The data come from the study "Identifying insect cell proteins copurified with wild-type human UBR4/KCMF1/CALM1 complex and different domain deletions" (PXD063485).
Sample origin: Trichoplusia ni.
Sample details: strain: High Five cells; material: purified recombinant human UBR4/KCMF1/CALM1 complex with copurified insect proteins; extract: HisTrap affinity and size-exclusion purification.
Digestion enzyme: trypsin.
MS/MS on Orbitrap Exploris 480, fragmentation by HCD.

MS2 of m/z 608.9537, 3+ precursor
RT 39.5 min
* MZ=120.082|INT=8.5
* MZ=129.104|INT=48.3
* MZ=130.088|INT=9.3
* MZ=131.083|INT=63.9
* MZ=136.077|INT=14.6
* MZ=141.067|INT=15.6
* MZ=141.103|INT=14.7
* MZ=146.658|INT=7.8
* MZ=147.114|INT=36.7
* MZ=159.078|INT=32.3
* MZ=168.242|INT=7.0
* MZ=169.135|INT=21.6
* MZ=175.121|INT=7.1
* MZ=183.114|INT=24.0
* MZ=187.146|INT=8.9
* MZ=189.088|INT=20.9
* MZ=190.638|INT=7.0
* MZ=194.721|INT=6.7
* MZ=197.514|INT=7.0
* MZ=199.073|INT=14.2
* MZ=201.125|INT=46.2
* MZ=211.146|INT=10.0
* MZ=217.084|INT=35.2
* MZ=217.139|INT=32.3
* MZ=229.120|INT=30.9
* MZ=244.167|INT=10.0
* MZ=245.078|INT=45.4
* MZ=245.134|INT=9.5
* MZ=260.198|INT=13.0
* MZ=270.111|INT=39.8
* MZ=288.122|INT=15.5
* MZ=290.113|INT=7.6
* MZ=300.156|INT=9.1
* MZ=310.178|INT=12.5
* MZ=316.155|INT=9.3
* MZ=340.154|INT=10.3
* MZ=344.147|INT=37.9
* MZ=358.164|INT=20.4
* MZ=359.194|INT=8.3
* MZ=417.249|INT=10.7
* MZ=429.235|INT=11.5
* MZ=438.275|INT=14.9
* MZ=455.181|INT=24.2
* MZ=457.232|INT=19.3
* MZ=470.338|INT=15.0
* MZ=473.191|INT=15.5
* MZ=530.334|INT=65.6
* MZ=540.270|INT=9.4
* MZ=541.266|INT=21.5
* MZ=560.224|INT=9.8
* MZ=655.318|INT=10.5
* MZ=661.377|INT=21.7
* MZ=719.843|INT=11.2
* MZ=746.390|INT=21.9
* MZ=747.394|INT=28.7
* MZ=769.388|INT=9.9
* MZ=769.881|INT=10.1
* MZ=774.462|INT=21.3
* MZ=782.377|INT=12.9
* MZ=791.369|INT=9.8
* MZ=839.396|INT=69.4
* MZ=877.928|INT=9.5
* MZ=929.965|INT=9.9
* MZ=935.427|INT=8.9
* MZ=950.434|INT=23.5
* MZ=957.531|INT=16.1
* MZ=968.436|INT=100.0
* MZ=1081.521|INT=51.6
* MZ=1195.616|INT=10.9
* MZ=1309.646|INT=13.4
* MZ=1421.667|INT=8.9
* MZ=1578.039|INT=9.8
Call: ASEVEDIIEGNDDKYK (prob. 0.99)
Formula: C77H121N19O32 | Calculated mass: 1823.8425 Da | Share of listed intensity explained: 51% | Organism: Trichoplusia ni
Ion assignments: {"147.114": "y1 +K", "310.178": "y2 +Y", "438.275": "y3 +K", "782.377": "y6 +NDD", "839.396": "y7 +G", "968.436": "y8 +E", "1081.521": "y9 +I", "541.266": "y9^2", "1309.646": "y11 +DI", "655.318": "y11^2", "719.843": "y12^2 +E", "769.388": "y13^2 +V", "159.078": "b2 +AS", "288.122": "b3 +E", "129.104": "y1-H2O", "130.088": "y1-NH3", "950.434": "y8-H2O", "1421.667": "y12-NH3", "141.067": "b2-H2O", "270.111": "b3-H2O", "131.083": "a2", "300.156": "int(IEG)", "316.155": "int(SEV)", "340.154": "int(EVE-H2O)", "344.147": "int(VED)", "358.164": "int(EVE)", "457.232": "int(VEDI)", "473.191": "int(EVED)", "136.077": "immonium Y"}